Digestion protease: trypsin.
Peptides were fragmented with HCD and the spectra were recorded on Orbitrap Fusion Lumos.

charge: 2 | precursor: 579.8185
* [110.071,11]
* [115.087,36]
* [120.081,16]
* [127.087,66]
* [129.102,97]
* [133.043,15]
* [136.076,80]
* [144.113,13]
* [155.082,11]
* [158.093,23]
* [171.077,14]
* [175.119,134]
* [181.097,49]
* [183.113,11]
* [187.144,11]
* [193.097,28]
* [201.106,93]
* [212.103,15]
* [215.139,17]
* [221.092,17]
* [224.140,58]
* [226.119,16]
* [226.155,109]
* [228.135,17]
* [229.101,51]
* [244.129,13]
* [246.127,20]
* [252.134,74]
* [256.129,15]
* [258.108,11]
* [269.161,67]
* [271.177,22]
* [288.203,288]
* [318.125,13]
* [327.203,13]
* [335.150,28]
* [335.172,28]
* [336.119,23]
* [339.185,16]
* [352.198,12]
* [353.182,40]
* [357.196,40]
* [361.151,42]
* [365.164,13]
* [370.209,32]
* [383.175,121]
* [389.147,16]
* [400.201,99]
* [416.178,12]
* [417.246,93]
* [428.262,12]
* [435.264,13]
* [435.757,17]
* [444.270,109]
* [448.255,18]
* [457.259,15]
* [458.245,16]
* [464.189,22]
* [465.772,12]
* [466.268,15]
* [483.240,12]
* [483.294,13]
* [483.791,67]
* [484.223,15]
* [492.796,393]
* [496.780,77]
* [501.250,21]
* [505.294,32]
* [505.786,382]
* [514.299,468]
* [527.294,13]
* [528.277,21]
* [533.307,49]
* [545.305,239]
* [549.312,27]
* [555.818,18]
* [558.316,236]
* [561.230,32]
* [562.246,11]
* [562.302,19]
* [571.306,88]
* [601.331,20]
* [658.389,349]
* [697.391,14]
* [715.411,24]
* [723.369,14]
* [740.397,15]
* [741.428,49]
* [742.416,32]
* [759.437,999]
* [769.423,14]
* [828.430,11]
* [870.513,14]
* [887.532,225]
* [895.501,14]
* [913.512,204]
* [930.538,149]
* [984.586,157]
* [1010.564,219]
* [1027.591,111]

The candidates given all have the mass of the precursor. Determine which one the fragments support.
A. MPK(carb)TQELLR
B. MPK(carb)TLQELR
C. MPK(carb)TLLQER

Choice B (MPK(carb)TLQELR).

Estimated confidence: high
Ions assigned: 158.093 -> y1-NH3 | 175.119 -> y1 | 187.144 -> internal-TL-CO | 201.106 -> a2 | 215.139 -> internal-TL | 229.101 -> b2 | 258.108 -> internal-QE | 269.161 -> internal-PK(carb) | 271.177 -> y2-NH3 | 288.203 -> y2 | 352.198 -> internal-PK(carb)T-H2O | 370.209 -> internal-PK(carb)T | 383.175 -> b3-NH3 | 400.201 -> b3 | 417.246 -> y3 | 457.259 -> y7-NH3²⁺ | 465.772 -> y7²⁺ | 483.240 -> b4-H2O | 483.294 -> internal-PK(carb)TL | 484.223 -> b4-NH3 | 501.250 -> b4 | 505.294 -> y8-H2O²⁺ | 505.786 -> y8-NH3²⁺ | 514.299 -> y8²⁺ | 527.294 -> y4-H2O | 528.277 -> y4-NH3 | 545.305 -> y4 | 571.306 -> precursor-NH3²⁺ | 658.389 -> y5 | 740.397 -> internal-PK(carb)TLQE | 741.428 -> y6-H2O | 742.416 -> y6-NH3 | 759.437 -> y6 | 913.512 -> y7-NH3 | 930.538 -> y7 | 1010.564 -> y8-NH3 | 1027.591 -> y8